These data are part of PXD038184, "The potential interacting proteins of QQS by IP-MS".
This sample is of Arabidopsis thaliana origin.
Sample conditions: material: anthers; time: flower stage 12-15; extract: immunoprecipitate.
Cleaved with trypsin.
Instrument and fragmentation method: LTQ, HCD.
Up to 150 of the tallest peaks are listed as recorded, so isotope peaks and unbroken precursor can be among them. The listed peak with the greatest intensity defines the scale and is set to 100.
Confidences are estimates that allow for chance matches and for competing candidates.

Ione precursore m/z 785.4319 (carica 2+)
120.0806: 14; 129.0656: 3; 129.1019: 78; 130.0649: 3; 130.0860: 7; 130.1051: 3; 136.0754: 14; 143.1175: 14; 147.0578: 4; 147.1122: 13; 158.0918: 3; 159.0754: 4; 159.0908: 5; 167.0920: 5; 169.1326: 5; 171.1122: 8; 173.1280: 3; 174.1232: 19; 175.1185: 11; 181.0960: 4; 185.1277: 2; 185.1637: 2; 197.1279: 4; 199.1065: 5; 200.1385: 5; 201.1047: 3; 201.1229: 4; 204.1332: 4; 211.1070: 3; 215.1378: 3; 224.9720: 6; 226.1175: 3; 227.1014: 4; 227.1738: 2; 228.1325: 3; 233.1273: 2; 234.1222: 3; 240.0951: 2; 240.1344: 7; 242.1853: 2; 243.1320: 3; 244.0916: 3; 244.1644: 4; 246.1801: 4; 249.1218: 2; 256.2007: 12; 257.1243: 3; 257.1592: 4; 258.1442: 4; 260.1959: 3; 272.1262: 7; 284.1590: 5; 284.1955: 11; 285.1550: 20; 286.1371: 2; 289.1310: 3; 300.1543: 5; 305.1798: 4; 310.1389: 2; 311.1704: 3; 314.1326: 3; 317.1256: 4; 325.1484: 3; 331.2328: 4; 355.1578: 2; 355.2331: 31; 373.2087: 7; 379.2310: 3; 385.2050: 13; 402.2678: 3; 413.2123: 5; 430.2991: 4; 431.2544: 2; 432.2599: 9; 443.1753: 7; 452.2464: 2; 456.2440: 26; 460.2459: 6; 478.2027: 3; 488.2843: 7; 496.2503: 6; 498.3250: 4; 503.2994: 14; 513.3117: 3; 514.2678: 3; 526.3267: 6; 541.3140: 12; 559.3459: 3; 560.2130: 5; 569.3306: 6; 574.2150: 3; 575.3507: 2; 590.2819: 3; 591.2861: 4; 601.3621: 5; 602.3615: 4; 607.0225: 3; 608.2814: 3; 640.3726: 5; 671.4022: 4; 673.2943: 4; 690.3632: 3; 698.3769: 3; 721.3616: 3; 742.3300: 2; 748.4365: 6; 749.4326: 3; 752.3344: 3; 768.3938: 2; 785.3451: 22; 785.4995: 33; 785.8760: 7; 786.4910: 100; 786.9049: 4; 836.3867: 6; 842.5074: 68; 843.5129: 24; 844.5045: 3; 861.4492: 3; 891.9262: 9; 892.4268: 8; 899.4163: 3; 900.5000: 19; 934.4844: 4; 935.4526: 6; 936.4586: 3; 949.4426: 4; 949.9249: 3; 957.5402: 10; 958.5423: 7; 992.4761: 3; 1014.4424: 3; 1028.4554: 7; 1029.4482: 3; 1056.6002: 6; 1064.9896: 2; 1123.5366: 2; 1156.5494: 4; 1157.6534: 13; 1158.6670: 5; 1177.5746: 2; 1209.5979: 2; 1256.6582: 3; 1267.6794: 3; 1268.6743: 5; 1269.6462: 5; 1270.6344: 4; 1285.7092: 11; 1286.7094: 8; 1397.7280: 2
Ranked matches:
1) [Carbamidomethyl]-VQQTVDPGLTSLVR [outside chance]
Measured neutral mass: 1568.849 Da
Peak annotations: 129.10 (a1), 842.51 (y8), 456.24 (internal PGLTS), 843.51 (y8 isotope), 285.16 (b2), 1157.65 (y11), 175.12 (y1), 1285.71 (y12), 957.54 (y9), 1286.71 (y12 isotope), 958.54 (y9 isotope), 569.33 (internal PGLTSL), 496.25 (b4-H2O), 1056.60 (y10), 1158.67 (y11 isotope), 413.21 (b3), 1268.67 (y12-NH3), 671.40 (y6-NH3), 257.16 (a2), 130.11 (a1 isotope), 698.38 (y13-H2O 2+), 158.09 (y1-NH3), 575.35 (y5)